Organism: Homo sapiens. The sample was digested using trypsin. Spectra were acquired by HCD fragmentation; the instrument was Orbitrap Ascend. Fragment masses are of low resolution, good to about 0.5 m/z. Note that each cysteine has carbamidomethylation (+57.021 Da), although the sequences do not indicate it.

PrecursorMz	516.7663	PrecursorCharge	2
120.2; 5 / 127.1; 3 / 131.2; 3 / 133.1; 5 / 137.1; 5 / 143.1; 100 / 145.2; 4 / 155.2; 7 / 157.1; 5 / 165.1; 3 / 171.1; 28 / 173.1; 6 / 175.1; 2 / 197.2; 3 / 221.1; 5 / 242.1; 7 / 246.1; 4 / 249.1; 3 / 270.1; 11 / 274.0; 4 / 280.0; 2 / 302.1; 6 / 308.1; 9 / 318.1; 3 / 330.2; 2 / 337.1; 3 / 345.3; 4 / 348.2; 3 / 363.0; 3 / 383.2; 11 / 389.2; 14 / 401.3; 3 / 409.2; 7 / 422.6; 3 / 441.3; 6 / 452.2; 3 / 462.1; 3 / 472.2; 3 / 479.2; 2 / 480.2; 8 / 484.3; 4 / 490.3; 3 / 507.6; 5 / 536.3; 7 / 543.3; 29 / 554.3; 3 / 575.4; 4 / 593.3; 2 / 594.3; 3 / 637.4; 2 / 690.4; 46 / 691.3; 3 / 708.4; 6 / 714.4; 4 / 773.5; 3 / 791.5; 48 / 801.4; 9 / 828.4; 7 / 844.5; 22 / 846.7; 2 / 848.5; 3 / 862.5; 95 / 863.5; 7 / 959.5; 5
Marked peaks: 155.2 = y1, 270.1 = y2, 383.2 = y3, 543.3 = y4, 690.4 = y5, 791.5 = y6, 862.5 = y7, 171.1 = b2, 242.1 = b3, 490.3 = b5, 137.1 = y1-H2O, 773.5 = y6-H2O, 844.5 = y7-H2O, 472.2 = b5-H2O, 143.1 = a2, 120.2 = F immonium, 691.3 = y5+i, 863.5 = y7+i
Peptide candidates:
#1 GLATFCLDK(+8): confident, 99%
Mods: a heavy SILAC label on K9 | Precursor mass error: -2.0 ppm | Cleavages seen: 7 of 8 | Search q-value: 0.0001